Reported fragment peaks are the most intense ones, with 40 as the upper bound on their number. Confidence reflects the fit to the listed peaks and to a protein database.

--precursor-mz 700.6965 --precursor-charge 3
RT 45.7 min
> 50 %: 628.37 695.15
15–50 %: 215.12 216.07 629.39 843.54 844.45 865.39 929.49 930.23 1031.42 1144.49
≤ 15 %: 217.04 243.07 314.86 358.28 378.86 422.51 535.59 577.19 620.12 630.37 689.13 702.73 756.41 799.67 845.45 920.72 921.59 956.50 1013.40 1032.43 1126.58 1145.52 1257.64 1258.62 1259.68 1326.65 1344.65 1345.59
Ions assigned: 628.37 is y5, 314.86 is y5^2, 756.41 is y6, 378.86 is y6^2, 843.54 is y7, 422.51 is y7^2, 956.50 is y8, 535.59 is y9^2, 799.67 is y13^2, 865.39 is y14^2, 577.19 is y14^3, 929.49 is y15^2, 243.07 is b2, 1031.42 is b8, 1144.49 is b9, 1257.64 is b10, 1344.65 is b11, 1013.40 is b8-H2O, 1126.58 is b9-H2O, 1326.65 is b11-H2O, 215.12 is a2, 844.45 is y7 iso1, 1032.43 is b8 iso1, 1145.52 is b9 iso1, 1258.62 is b10 iso1, 1345.59 is b11 iso1
Suggested sequence: EIEMQREDLLSKPENIR
Match probability: 0.99
Chemical formula: C88H150N26O31S
Monoisotopic mass: 2099.0681 Da
Explained intensity: 63%
Cleavages seen: 8 of 16
Residues the ladder does not order: E1-I2, Q5-D8, P13-R17

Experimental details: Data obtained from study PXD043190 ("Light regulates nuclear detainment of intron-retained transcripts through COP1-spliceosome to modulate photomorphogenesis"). The material is from Arabidopsis thaliana. Experimental condition: genotype: DCS5 overexpression (YFP tag); treatment: immunoprecipitation bait DCS5 (YFP tag). The digest was prepared with trypsin. For these measurements the instrument was Orbitrap Fusion and fragmentation was done by HCD. MS2 resolution: low (0.5 m/z tolerance).